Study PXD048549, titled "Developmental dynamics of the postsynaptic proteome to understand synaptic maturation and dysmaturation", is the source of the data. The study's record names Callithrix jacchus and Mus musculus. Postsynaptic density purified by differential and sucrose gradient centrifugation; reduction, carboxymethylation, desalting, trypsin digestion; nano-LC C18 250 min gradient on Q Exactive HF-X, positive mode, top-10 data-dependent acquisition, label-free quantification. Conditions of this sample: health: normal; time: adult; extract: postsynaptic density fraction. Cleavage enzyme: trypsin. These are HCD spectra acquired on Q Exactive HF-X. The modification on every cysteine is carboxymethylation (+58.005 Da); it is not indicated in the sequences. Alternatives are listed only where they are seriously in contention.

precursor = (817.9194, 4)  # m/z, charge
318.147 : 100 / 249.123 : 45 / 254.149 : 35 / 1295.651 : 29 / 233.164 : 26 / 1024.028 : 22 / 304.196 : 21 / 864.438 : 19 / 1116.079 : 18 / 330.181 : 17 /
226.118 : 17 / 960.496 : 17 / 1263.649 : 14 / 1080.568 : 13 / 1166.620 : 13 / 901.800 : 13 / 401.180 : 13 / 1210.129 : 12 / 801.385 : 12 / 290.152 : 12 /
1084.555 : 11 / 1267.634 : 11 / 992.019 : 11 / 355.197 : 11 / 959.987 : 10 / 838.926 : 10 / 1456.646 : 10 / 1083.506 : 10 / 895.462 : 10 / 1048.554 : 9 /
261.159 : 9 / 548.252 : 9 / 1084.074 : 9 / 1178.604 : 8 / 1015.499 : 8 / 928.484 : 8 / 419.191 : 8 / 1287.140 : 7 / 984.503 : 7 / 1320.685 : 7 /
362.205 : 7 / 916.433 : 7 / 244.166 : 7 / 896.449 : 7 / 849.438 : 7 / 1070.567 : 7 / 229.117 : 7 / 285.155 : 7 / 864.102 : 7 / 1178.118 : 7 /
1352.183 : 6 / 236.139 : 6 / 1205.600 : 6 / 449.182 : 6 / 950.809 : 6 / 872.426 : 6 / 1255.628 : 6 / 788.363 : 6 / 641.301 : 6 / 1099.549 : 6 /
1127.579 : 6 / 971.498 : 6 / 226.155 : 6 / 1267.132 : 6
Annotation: [(318.147, "b3"), (249.123, "int(TF)"), (254.149, "b3-CH4SO"), (1295.651, "y22 2+"), (233.164, "int(FI-CO)"), (1024.028, "y16 2+"), (864.438, "y22 3+ isotope"), (1116.079, "y18 2+"), (960.496, "y15 2+ isotope"), (1263.649, "y22-CH4SO 2+"), (1080.568, "y17 2+"), (1166.620, "y19 2+"), (901.800, "y23 3+"), (401.180, "b4-H2O"), (1210.129, "y20 2+"), (290.152, "a3"), (1267.634, "y21 2+ isotope"), (992.019, "y16-CH4SO 2+"), (355.197, "b4-CH4SO"), (959.987, "y15 2+"), (838.926, "y13 2+"), (895.462, "y14 2+"), (261.159, "int(FI)"), (548.252, "b5-H2O"), (1084.074, "y18-CH4SO 2+"), (1015.499, "y16-NH3 2+"), (419.191, "b4"), (1287.140, "y22-NH3 2+"), (984.503, "y25 3+"), (362.205, "int(TFI)"), (916.433, "y7"), (285.155, "int(IGN)"), (864.102, "y22 3+"), (1178.118, "y20-CH4SO 2+"), (1352.183, "y23 2+"), (1205.600, "b12-NH3"), (950.809, "y24 3+"), (788.363, "y6"), (641.301, "y5"), (1267.132, "y21 2+")]
Best match: M[Oxidation]AVTFIGNSTAIQELFKRISEQFTAM[Oxidation]FR
Probability correct: 99%
Modifications: oxidation on M1 and oxidation on M26 | Molecular formula: C146H230N38O43S2 | Calculated monoisotopic mass: 3267.6420 Da | Precursor mass error: +2.0 ppm | Matched intensity: 73% | Cleavages seen: 16 of 27 | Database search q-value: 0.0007 | Precursor neutral mass: 3267.648 Da | Order not shown by the fragments: M1-V3, F16-E21, T24-R28